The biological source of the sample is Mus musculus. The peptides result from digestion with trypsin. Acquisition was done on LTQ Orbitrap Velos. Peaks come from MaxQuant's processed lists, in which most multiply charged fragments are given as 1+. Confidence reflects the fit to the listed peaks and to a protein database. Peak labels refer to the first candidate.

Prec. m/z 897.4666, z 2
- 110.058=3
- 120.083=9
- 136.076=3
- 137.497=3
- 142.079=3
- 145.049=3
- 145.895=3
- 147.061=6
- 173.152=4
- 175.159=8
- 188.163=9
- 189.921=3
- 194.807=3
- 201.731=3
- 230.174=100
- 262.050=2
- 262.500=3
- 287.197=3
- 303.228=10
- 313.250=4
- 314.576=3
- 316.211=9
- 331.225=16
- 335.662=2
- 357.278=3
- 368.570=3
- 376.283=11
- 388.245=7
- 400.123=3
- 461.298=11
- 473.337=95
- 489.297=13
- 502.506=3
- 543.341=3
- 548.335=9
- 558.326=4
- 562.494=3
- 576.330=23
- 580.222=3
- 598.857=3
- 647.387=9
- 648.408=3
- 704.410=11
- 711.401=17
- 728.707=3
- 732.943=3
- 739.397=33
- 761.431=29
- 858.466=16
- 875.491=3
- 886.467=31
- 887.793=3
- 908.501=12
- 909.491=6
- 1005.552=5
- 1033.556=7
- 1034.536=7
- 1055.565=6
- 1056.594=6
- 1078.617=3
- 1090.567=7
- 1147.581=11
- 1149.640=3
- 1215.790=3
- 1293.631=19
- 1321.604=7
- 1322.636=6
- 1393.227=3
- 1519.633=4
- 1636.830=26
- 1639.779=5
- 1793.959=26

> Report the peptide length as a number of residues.
Residue count: 12.

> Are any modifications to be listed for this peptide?
Yes; a TMT 6/10/11-plex tag on the N-terminus, propionamide on C10 and a TMT 6/10/11-plex tag on K12.

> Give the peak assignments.
y1 +K[TMT6plex] at 376.283 | y2 +P at 473.337 | y3 +C[Propionamide] at 647.387 | y4 +G at 704.410 | y5 +G at 761.431 | y6 +F at 908.501 | y7 +F at 1055.565 | b1 +[TMT6plex]-T at 331.225 | b2 +G at 388.245 | b3 +T at 489.297 | b4 +S at 576.330 | b5 +Y at 739.397 | b6 +F at 886.467 | b8 +FG at 1090.567 | b9 +G at 1147.581 | a1 at 303.228 | a3 at 461.298 | a4 at 548.335 | a5 at 711.401 | a6 at 858.466 | precursor at 1793.959 | Imm-F at 120.083 | Imm-Y at 136.076 | cleaved tag at 230.174

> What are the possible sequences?
- [TMT6plex]-TGTSYFFGGC[Propionamide]PK[TMT6plex], 99%

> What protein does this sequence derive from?
Contactin-associated protein 1 (Cntnap1, O54991), residues 479 to 490.

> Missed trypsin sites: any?
Missed sites: 0.

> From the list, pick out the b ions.
b1, b2, b3, b4, b5, b6, b8 and b9.